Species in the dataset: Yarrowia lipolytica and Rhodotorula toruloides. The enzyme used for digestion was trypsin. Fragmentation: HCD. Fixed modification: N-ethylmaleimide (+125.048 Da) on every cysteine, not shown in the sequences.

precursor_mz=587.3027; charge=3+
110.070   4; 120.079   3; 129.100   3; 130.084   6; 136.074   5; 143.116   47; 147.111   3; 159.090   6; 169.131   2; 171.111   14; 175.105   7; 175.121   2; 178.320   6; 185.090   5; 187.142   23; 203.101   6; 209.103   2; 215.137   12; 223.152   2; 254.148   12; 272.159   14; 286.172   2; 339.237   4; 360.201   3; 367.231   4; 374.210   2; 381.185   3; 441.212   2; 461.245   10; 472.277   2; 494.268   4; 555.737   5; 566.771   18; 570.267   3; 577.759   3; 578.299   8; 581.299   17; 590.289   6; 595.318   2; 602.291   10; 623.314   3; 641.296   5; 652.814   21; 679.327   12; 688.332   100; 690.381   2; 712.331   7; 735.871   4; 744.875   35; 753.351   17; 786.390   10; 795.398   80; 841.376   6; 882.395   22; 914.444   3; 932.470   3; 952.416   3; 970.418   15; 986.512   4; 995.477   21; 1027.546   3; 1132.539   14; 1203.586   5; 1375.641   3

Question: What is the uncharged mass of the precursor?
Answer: 1758.886 Da. Working: subtract the proton mass 1.00728 from the m/z, then multiply by 3.

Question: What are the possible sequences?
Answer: GITIATAHLEYETANR (99%)

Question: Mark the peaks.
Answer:
175.121 y1+
360.201 y3+
461.245 y4+
590.289 y5+
753.351 y6+
882.395 y7+
995.477 y8+
1132.539 y9+
566.771 y9++
1203.586 y10+
602.291 y10++
652.814 y11++
688.332 y12++
744.875 y13++
795.398 y14++
171.111 b2+
272.159 b3+
679.327 y12-H2O++
735.871 y13-H2O++
786.390 y14-H2O++
254.148 b3-H2O+
367.231 b4-H2O+
374.210 b8-H2O++
143.116 a2+
581.299 prec-H2O+++
187.142 int IT-CO
209.103 int AH
215.137 int IT
381.185 int ATAH
110.070 imm H
136.074 imm Y